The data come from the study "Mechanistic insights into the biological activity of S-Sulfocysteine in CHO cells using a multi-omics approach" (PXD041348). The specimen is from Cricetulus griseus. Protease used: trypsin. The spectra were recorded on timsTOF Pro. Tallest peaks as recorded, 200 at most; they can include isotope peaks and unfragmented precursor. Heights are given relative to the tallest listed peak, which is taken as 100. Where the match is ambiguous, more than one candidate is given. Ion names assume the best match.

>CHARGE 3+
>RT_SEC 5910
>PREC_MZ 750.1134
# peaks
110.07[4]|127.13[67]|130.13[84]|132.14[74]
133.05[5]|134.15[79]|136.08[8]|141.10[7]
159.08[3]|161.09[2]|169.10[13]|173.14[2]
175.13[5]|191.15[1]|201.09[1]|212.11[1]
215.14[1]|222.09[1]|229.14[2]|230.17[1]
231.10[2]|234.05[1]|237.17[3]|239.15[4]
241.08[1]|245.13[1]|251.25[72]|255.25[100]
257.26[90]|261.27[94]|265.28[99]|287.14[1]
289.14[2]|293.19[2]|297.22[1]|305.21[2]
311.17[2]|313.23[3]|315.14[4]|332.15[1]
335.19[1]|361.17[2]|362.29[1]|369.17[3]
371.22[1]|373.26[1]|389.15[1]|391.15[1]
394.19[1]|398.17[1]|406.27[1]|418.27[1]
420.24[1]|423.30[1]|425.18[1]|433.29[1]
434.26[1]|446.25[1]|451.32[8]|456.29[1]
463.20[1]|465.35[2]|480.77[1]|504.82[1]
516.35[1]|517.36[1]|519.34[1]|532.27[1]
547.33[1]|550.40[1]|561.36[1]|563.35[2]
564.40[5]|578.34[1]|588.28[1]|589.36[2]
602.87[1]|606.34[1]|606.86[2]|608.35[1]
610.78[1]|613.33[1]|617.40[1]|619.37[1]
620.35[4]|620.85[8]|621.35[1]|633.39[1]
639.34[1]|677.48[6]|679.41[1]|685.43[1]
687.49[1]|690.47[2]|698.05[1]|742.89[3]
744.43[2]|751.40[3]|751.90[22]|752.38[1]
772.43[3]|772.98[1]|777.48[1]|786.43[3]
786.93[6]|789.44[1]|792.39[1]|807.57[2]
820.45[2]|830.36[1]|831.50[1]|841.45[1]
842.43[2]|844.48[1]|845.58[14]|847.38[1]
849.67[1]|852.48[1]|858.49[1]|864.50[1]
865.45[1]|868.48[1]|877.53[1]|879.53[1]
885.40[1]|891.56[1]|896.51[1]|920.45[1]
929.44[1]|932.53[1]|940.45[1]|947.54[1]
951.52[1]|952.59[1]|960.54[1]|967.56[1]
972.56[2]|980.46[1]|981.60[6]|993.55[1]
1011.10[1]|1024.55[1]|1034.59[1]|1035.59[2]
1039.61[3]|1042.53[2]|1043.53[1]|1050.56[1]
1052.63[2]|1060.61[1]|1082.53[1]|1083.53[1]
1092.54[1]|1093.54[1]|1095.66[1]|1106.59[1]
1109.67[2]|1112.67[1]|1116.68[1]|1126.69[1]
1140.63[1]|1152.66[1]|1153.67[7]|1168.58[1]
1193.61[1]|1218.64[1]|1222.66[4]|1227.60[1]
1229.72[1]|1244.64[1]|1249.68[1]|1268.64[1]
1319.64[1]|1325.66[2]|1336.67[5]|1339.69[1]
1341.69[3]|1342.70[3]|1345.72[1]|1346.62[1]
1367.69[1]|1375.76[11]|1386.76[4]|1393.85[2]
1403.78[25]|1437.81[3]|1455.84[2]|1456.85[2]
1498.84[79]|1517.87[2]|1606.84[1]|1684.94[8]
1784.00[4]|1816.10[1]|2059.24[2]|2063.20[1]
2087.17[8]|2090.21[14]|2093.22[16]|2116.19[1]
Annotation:
127.13: tag reporter
130.13: tag reporter
132.14: tag reporter
134.15: tag reporter
136.08: imm(Y)
305.21: cleaved tag
406.27: a1
423.30: y5²⁺
434.26: b1
451.32: y1
504.82: y6²⁺
564.40: y2
620.85: b6²⁺
621.35: b6²⁺ M+1
677.48: y3
744.43: p-NH3³⁺
786.43: b9²⁺
845.58: y5
981.60: b3
1034.59: b4-H2O
1035.59: b4-NH3
1052.63: b4
1095.66: y7
1153.67: b5
1386.76: b7-NH3
1403.78: b7
1684.94: b10
Ranked matches:
  [TMTpro]-EK[TMTpro]DATSYPALIK[TMTpro]: very likely
Modified residues: a TMTpro tag on the N-terminus, a TMTpro tag on K2 and a TMTpro tag on K12
Calculated mass: 2247.3296 Da
Share of listed intensity explained: 33%
Neutral mass: 2247.318 Da
Peptide ends: one end was not made by the enzyme